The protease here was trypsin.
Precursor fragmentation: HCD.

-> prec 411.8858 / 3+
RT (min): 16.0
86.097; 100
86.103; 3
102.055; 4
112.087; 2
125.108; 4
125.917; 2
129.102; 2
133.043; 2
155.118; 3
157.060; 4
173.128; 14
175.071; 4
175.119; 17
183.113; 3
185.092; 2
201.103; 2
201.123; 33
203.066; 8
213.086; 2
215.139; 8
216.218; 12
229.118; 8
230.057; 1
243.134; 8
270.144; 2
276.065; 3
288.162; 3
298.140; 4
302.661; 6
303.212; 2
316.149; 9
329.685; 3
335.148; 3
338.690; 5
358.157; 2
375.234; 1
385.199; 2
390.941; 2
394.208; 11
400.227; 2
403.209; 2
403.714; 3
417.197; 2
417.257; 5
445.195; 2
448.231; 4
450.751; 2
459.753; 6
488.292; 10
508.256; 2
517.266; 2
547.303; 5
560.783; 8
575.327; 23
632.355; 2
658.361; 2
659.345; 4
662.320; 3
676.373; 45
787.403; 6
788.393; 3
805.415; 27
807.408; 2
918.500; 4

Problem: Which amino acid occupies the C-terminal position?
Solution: Residue: arginine (R).

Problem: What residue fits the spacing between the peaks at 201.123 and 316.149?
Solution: Spacing 115.026 -> aspartate (D), residue mass 115.027.

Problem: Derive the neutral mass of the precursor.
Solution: Neutral mass: 1232.636 Da; formula: (m/z − 1.00728) × 3.

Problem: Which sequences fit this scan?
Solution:
* LSDLETSANKR (secure, 99%)

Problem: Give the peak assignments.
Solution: imm L/I (86.097), y6 (676.373), b2 (201.123), y7 (805.415), y5 (575.327), y1 (175.119), a2 (173.128), y7-18(2+) (394.208), y4 (488.292), b3 (316.149), internal DL (229.118), internal SD (203.066), internal LE (243.134), internal LE-28 (215.139), y10(2+) (560.783), y8(2+) (459.753), y7-18 (787.403), y6(2+) (338.690), y3 (417.257), internal SD-28 (175.071), y8 (918.500), b3-18 (298.140), y6-17 (659.345), imm E (102.055), y7-17 (788.393), b2-18 (183.113), y6-18(2+) (329.685), y7(2+) (403.209), y9(2+) (517.266), y8-18(2+) (450.751), y3-17 (400.227), y6-18 (658.361), internal SDLE (445.195), y2 (303.212), imm R-17 (112.087), y9-18(2+) (508.256)